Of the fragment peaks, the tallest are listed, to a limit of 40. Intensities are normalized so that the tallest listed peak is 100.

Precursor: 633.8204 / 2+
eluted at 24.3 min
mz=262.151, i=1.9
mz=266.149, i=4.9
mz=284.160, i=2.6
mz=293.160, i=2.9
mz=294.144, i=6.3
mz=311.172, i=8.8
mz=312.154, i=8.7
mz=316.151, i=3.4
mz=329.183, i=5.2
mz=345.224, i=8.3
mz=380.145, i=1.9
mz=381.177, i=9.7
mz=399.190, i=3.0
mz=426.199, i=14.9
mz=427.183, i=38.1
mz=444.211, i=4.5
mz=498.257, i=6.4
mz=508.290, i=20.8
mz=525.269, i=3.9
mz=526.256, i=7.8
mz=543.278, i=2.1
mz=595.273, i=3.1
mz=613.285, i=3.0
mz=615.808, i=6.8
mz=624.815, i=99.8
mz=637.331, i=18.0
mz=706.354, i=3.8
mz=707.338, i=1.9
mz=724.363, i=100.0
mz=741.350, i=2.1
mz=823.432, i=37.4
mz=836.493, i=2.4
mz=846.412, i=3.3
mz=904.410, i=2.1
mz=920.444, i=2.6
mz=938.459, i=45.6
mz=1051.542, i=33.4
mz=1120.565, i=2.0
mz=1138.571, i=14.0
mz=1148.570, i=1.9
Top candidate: QSLDVSEYIGR (very high)
Elemental formula: C54H87N15O20
Mass error: +0.8 ppm
Cleavages seen: 8 of 10
Protein match: non-specific serine/threonine protein kinase (MXAN_2596, Q1D958)
Observed mass: 1265.626 Da
Order not shown by the fragments: I9-R11
Interpreted peaks:
724.36 → y6
624.82 → precursor-H2O++
938.46 → y8
427.18 → b4-NH3
823.43 → y7
1051.54 → y9
508.29 → y4
637.33 → y5
426.20 → b4-H2O
1138.57 → y10
311.17 → b3-H2O
312.15 → b3-NH3
345.22 → y3
526.26 → b5-NH3
329.18 → b3
444.21 → b4
525.27 → b5-H2O
706.35 → y6-H2O
316.15 → int(SLD)
613.29 → b6-NH3
920.44 → y8-H2O
543.28 → b5
904.41 → b8-H2O
1120.57 → y10-H2O
380.15 → int(SEY)
707.34 → y6-NH3

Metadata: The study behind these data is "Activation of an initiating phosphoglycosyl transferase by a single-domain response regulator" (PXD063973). The sample is from Myxococcus xanthus DK 1622. Sample conditions: strain: DK1622 background; material: cells. Digestion: trypsin. The instrument in this experiment was Orbitrap Exploris 480; ions were fragmented by HCD.